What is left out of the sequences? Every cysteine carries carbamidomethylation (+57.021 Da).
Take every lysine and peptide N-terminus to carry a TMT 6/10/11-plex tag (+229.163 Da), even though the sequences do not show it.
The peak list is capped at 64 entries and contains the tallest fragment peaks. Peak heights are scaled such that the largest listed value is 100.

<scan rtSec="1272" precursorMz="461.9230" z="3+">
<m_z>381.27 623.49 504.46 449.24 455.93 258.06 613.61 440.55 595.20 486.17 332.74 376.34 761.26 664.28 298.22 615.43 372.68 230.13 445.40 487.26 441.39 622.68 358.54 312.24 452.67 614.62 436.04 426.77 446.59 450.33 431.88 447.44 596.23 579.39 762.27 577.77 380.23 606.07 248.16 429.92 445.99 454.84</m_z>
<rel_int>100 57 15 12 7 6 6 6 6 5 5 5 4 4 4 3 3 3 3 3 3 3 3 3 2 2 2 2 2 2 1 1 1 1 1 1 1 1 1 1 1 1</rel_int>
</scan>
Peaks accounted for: 376.34 y1 | 504.46 y2 | 664.28 y3 | 381.27 y4²⁺ | 623.49 b3 | 312.24 b3²⁺
Top hit: QQHPCQK (0.99)
Modified residues: only the fixed ones
Share of listed intensity explained: 62%
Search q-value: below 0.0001
From protein: Zinc finger and BTB domain containing 47 (Zbtb47, E9PZ11)

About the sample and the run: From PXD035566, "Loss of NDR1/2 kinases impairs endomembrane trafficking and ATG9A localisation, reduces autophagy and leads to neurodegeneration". Species sampled: Mus musculus. Sample details: strain: C57BL/6J background; material: hippocampus; time: postnatal day 20; extract: total proteome (phospho-enrichment flow-through), high-pH reversed-phase fraction; tmt mix: 5 control and 5 Ndr1/2 double knockout hippocampi; fraction: high-pH fraction 4. Proteins were digested with trypsin. Data were collected with CID fragmentation on Orbitrap Eclipse. Fragment masses are of low resolution, good to about 0.5 m/z.